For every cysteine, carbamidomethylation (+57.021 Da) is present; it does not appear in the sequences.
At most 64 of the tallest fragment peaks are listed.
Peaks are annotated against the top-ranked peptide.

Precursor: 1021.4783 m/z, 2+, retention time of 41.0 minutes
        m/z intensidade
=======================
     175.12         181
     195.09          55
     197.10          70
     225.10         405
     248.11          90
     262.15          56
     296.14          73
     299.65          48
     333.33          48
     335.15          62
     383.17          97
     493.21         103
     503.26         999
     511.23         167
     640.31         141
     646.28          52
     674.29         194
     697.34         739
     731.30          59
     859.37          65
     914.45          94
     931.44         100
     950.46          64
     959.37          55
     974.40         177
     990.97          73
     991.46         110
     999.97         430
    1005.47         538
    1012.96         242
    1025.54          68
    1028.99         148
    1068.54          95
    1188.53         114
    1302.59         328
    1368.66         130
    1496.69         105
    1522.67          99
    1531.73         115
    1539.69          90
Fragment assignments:
175.12  y1 +R
262.15  y2 +S
503.26  y5 +PGS
640.31  y6 +H
697.34  y7 +G
1068.54  y10 +TIR(+0.98)
1368.66  y13 +GQD
1531.73  y14 +Y
225.10  b2 +HS
296.14  b3 +A
383.17  b4 +S
511.23  b5 +Q
674.29  b6 +Y
731.30  b7 +G
859.37  b8 +Q
974.40  b9 +D
1188.53  b11 +TI
1539.69  b14 +R(+0.98)GH
493.21  b5-H2O
1522.67  b14-NH3
197.10  a2
1012.96  precursor-NH3(2+)
195.09  GH internal
Best candidate: HSASQYGQDTIR(+0.98)GHPGSSR [fairly confident]
Modifications: citrullination on R12
Molecular formula: C83H128N30O31
Error: +2.9 ppm
Matched intensity: 65%
Backbone bonds with an ion: 14 of 18
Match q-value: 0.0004
Protein: Filaggrin (FLG, P20930)
Protein positions: 3100-3118
Protein's organism: Homo sapiens
Neutral mass: 2040.942 Da

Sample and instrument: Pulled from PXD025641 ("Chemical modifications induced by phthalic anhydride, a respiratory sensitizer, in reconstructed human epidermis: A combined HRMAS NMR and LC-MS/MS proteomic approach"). The sample was taken from Homo sapiens. Sample details: material: reconstructed human epidermis; treatment: phthalic anhydride (13C). The protein sample was treated with trypsin for digestion. The mass spectrometer was Q Exactive HF.